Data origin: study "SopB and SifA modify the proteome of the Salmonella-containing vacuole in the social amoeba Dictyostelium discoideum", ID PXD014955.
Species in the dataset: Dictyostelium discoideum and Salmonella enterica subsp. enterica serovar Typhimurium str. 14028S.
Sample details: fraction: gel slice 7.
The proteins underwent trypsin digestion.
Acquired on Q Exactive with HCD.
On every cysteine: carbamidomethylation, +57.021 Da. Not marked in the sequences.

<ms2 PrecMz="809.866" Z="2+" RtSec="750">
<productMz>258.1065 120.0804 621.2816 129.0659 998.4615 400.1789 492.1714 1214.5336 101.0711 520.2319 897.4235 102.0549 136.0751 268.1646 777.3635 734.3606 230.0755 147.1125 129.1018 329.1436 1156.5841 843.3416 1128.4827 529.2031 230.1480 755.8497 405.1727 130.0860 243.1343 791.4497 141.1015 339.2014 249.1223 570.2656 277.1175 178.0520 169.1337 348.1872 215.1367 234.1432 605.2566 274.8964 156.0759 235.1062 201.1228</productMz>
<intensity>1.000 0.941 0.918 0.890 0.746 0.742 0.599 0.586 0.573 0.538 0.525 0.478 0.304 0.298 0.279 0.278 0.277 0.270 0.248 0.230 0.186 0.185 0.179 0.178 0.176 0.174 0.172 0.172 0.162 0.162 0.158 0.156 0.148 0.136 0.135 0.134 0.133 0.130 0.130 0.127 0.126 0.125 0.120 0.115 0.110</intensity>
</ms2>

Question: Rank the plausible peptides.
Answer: GAEFSETYLTGDNSK
Assignment confidence: firm, 99%

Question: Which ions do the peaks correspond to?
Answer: 147.1125 -> y1; 234.1432 -> y2; 348.1872 -> y3; 520.2319 -> y5; 621.2816 -> y6; 734.3606 -> y7; 897.4235 -> y8; 998.4615 -> y9; 1214.5336 -> y11; 129.0659 -> b2; 258.1065 -> b3; 405.1727 -> b4; 129.1018 -> y1-H2O; 130.0860 -> y1-NH3; 101.0711 -> a2; 215.1367 -> internal-LT; 230.0755 -> internal-DN; 235.1062 -> internal-FS; 249.1223 -> internal-EF-CO; 277.1175 -> internal-EF; 102.0549 -> immonium E; 120.0804 -> immonium F; 136.0751 -> immonium Y

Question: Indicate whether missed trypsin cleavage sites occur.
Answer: No missed sites.

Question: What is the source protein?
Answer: Uricase (uox, Q54LT2, Dictyostelium discoideum), residues 40 to 54.